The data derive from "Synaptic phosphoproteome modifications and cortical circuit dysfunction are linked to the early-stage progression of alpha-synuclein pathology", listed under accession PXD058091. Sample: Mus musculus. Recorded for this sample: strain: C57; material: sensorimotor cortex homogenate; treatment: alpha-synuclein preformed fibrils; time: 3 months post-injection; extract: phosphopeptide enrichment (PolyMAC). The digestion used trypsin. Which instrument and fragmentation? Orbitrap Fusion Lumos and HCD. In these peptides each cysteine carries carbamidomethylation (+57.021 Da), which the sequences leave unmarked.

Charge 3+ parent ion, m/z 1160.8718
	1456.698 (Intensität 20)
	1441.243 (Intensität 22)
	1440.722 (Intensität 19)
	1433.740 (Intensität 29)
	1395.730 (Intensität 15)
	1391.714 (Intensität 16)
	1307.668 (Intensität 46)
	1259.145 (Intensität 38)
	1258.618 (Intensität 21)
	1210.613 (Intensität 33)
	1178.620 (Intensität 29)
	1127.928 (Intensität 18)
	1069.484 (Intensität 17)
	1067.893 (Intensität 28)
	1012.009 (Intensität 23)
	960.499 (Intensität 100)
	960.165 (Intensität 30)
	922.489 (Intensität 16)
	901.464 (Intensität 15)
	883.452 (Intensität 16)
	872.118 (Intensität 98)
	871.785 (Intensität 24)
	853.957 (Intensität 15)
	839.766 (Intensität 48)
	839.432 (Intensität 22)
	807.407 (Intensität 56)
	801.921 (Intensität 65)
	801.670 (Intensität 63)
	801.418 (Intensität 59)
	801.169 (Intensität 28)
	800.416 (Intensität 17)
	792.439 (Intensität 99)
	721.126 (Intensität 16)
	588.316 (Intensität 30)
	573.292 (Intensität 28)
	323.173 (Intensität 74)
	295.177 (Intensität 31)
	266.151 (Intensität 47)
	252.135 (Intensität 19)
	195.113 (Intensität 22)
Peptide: KGTTPSDLTPDDS[Phospho]PLQS[Phospho]FPASPTSTPPPAPASR - 0.50; other - 0.50
Labelled peaks: 792.439 (y8) | 1178.620 (y12) | 1433.740 (y15) | 800.416 (b8) | 883.452 (b9-H2O) | 901.464 (b9)